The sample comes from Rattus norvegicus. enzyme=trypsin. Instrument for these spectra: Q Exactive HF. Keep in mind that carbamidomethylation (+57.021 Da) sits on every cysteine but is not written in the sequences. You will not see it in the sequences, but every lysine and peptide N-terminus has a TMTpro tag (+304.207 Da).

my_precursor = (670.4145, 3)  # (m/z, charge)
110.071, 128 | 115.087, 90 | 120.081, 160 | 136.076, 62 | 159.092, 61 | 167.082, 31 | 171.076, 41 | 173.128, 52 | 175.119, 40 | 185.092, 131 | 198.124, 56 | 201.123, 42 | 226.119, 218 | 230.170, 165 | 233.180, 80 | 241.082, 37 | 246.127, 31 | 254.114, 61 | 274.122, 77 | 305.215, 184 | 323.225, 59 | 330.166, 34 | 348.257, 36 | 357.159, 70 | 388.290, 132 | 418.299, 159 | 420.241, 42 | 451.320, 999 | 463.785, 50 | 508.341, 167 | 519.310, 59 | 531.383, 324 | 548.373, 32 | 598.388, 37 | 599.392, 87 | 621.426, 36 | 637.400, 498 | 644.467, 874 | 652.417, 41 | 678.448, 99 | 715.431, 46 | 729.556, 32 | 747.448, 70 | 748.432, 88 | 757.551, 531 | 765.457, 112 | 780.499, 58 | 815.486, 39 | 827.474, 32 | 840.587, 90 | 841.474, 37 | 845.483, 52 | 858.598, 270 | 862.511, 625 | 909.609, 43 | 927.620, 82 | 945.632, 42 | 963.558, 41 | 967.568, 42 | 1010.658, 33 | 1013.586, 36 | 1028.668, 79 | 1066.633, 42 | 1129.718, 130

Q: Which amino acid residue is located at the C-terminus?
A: Lysine, symbol K.

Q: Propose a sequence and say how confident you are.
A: LLLITSTTPQWK
Probability: 0.99
Lower-ranked matches: -

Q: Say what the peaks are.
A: y1 451.320, b3 644.467, y4 862.511, b4 757.551, y2 637.400, b2 531.383, b5 858.598, internal PQ 226.119, intact tag 305.215, b1 418.299, b8-H2O 1129.718, y3 765.457, b5-H2O 840.587, y3-NH3 748.432, b6-H2O 927.620, b7-H2O 1028.668, y3-H2O 747.448, immonium W 159.092, internal PQ-CO 198.124, y4-NH3 845.483, b6 945.632, y5 963.558, a4 729.556

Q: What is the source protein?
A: Kelch repeat and BTB domain containing 7 (Kbtbd7, A0A8I6AT07), residues 578 to 589.

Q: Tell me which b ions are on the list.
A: b1, b2, b3, b4, b5 and b6.

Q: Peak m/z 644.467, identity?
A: You are looking at b3 at m/z 644.467, which corresponds to the first 3 residues (LLL), charge 1+.